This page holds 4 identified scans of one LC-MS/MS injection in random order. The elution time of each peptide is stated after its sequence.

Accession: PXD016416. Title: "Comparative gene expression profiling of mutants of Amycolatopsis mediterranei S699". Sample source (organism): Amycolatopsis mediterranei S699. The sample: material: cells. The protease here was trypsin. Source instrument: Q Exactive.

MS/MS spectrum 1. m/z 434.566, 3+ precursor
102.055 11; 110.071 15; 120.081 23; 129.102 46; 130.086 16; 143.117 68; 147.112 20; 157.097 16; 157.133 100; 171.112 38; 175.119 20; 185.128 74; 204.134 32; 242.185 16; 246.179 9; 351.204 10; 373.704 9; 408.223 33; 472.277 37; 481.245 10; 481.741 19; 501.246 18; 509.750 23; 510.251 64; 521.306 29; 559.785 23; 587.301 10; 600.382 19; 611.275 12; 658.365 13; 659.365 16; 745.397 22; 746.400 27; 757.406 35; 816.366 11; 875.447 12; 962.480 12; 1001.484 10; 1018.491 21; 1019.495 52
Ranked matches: {"LAVGSESHLGFGK": 0.99}
Interpreted peaks:
102.055 11 (immonium E); 110.071 15 (immonium H); 120.081 23 (immonium F); 129.102 46 (y1-H2O); 130.086 16 (y1-NH3); 143.117 68 (internal AV-CO); 147.112 20 (y1); 157.097 16 (internal VG); 157.133 100 (a2); 171.112 38 (internal AV); 175.119 20 (?); 185.128 74 (b2); 204.134 32 (y2); 242.185 16 (?); 246.179 9 (?); 351.204 10 (y3); 373.704 9 (?); 408.223 33 (y4); 472.277 37 (?); 481.245 10 (?); 481.741 19 (?); 501.246 18 (?); 509.750 23 (y10++); 510.251 64 (?); 521.306 29 (y5); 559.785 23 (?); 587.301 10 (?); 600.382 19 (?); 611.275 12 (?); 658.365 13 (y6); 659.365 16 (?); 745.397 22 (y7); 746.400 27 (?); 757.406 35 (?); 816.366 11 (?); 875.447 12 (?); 962.480 12 (?); 1001.484 10 (?); 1018.491 21 (y10); 1019.495 52 (?)
Recorded at 44.2 min

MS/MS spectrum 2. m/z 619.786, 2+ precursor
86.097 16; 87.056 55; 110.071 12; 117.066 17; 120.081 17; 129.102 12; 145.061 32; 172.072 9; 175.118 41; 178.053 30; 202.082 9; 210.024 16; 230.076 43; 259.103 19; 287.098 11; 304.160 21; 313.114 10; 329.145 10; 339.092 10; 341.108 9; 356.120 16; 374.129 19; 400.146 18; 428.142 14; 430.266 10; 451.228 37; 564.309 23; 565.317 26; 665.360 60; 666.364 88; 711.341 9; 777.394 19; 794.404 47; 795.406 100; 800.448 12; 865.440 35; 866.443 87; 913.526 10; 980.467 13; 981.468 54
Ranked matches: {"SGNDAETLFER": 0.99}
Interpreted peaks:
86.097 16 (immonium L/I); 87.056 55 (immonium N); 110.071 12 (?); 117.066 17 (a2); 120.081 17 (immonium F); 129.102 12 (?); 145.061 32 (b2); 172.072 9 (?); 175.118 41 (y1); 178.053 30 (?); 202.082 9 (?); 210.024 16 (?); 230.076 43 (?); 259.103 19 (b3); 287.098 11 (internal GND); 304.160 21 (y2); 313.114 10 (?); 329.145 10 (?); 339.092 10 (?); 341.108 9 (?); 356.120 16 (b4-H2O); 374.129 19 (b4); 400.146 18 (?); 428.142 14 (b5-NH3); 430.266 10 (?); 451.228 37 (y3); 564.309 23 (y4); 565.317 26 (?); 665.360 60 (y5); 666.364 88 (?); 711.341 9 (?); 777.394 19 (?); 794.404 47 (y6); 795.406 100 (?); 800.448 12 (?); 865.440 35 (y7); 866.443 87 (?); 913.526 10 (?); 980.467 13 (y8); 981.468 54 (?)
Recorded at 44.0 min

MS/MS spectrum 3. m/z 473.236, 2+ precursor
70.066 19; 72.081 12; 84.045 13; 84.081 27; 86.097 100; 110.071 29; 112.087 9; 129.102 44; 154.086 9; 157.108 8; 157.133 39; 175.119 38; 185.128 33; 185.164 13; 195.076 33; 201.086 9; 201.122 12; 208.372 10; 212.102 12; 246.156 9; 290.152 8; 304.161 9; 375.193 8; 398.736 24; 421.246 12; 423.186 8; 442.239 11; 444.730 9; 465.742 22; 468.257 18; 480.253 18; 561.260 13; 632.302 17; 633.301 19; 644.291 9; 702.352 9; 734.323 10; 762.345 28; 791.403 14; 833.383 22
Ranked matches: {"LAEAADEAR": 0.99}
Interpreted peaks:
70.066 19 (?); 72.081 12 (?); 84.045 13 (immonium E-H2O); 84.081 27 (?); 86.097 100 (immonium L/I); 110.071 29 (?); 112.087 9 (immonium R-NH3); 129.102 44 (?); 154.086 9 (?); 157.108 8 (y1-H2O); 157.133 39 (a2); 175.119 38 (y1); 185.128 33 (b2); 185.164 13 (?); 195.076 33 (?); 201.086 9 (?); 201.122 12 (?); 208.372 10 (?); 212.102 12 (?); 246.156 9 (y2); 290.152 8 (?); 304.161 9 (?); 375.193 8 (y3); 398.736 24 (?); 421.246 12 (?); 423.186 8 (?); 442.239 11 (?); 444.730 9 (?); 465.742 22 (?); 468.257 18 (?); 480.253 18 (?); 561.260 13 (y5); 632.302 17 (y6); 633.301 19 (?); 644.291 9 (?); 702.352 9 (?); 734.323 10 (?); 762.345 28 (?); 791.403 14 (?); 833.383 22 (?)
Recorded at 23.1 min

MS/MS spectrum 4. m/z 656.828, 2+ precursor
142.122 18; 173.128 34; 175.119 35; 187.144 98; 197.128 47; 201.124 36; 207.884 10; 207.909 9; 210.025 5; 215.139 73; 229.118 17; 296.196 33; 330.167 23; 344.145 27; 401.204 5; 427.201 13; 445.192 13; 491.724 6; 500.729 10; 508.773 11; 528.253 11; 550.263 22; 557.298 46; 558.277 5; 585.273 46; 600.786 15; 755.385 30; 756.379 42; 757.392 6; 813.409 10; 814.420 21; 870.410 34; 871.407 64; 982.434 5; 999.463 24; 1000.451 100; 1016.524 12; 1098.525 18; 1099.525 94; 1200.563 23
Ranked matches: {"ITVEDVAGTHDR": 0.99}
Interpreted peaks:
142.122 18 (?); 173.128 34 (internal TV-CO); 175.119 35 (y1); 187.144 98 (a2); 197.128 47 (b2-H2O); 201.124 36 (internal TV); 207.884 10 (?); 207.909 9 (?); 210.025 5 (?); 215.139 73 (b2); 229.118 17 (internal VE); 296.196 33 (b3-H2O); 330.167 23 (internal TVE); 344.145 27 (internal VED); 401.204 5 (?); 427.201 13 (y3); 445.192 13 (internal TVED); 491.724 6 (y9-NH3++); 500.729 10 (?); 508.773 11 (?); 528.253 11 (y4); 550.263 22 (?); 557.298 46 (?); 558.277 5 (b5); 585.273 46 (y5); 600.786 15 (?); 755.385 30 (y7); 756.379 42 (?); 757.392 6 (?); 813.409 10 (?); 814.420 21 (?); 870.410 34 (y8); 871.407 64 (?); 982.434 5 (y9-NH3); 999.463 24 (y9); 1000.451 100 (?); 1016.524 12 (?); 1098.525 18 (y10); 1099.525 94 (?); 1200.563 23 (?)
Recorded at 31.3 min